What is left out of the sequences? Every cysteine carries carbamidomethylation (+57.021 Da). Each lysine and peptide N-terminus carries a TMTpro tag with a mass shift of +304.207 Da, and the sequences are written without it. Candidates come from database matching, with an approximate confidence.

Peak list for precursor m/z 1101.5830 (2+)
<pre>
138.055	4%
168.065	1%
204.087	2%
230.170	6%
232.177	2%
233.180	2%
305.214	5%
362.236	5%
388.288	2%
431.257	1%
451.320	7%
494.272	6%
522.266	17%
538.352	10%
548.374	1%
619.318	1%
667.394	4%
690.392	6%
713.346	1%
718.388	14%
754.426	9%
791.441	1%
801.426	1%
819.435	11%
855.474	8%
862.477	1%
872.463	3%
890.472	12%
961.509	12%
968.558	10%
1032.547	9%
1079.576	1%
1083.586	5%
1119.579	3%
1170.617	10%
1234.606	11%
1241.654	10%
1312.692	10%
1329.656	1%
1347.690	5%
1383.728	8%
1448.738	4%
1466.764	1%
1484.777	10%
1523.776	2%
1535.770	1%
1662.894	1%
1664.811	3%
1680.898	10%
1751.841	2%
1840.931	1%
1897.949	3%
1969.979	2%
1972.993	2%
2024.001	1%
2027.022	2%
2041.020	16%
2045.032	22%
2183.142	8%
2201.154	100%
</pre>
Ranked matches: {"GCPVTAAASDLTSESK": "99%"}
Modified residues: only the fixed ones
Formula: C80[13C]14H158N20[15N]4O33S
Error: +0.9 ppm
Share of listed intensity explained: 58%
Bonds covered: 15 of 15
Species: Rattus norvegicus
Neutral mass: 2201.151 Da
Residues the ladder does not order: none
Peak annotations:
<pre>
138.055	4% ?
168.065	1% ?
204.087	2% ?
230.170	6% ?
232.177	2% ?
233.180	2% ?
305.214	5% whole tag
362.236	5% b1
388.288	2% ?
431.257	1% ?
451.320	7% y1
494.272	6% a2
522.266	17% b2
538.352	10% y2
548.374	1% ?
619.318	1% b3
667.394	4% y3
690.392	6% a4
713.346	1% ?
718.388	14% b4
754.426	9% y4
791.441	1% a5
801.426	1% b5-H2O
819.435	11% b5
855.474	8% y5
862.477	1% a6
872.463	3% b6-H2O
890.472	12% b6
961.509	12% b7
968.558	10% y6
1032.547	9% b8
1079.576	1% ?
1083.586	5% y7
1119.579	3% b9
1170.617	10% y8
1234.606	11% b10
1241.654	10% y9
1312.692	10% y10
1329.656	1% ?
1347.690	5% b11
1383.728	8% y11
1448.738	4% b12
1466.764	1% y12-H2O
1484.777	10% y12
1523.776	2% ?
1535.770	1% b13
1662.894	1% y14-H2O
1664.811	3% b14
1680.898	10% y14
1751.841	2% b15
1840.931	1% y15
1897.949	3% ?
1969.979	2% ?
1972.993	2% ?
2024.001	1% ?
2027.022	2% ?
2041.020	16% ?
2045.032	22% ?
2183.142	8% ?
2201.154	100% ?
</pre>

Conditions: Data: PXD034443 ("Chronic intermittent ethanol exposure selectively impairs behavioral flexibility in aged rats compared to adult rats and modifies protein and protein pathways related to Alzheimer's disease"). Sample from Rattus norvegicus. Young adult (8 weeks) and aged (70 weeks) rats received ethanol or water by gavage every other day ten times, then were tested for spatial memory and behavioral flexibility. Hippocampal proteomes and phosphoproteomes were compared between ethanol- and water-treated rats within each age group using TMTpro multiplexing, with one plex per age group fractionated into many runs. The sample: material: hippocampus; time: young adult (8 weeks old at start); tmt mix: ethanol gavage and water gavage rats; fraction: 21. The protease here was trypsin. Source instrument: Q Exactive HF.